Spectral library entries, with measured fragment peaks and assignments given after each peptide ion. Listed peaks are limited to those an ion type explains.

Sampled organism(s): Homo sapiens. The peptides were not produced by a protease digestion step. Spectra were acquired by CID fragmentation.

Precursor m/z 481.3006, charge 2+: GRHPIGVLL
• 227.176 (10.2) y2-H2O
• 245.186 (13.1) y2
• 270.181 (3.0) int. IGV
• 351.189 (5.9) b3
• 359.211 (39.0) b7²⁺
• 415.753 (100.0) b8²⁺
• 561.326 (14.5) b5
• 611.413 (6.9) y6
• 618.346 (3.6) b6
• 717.416 (39.6) b7
Confidence: 99%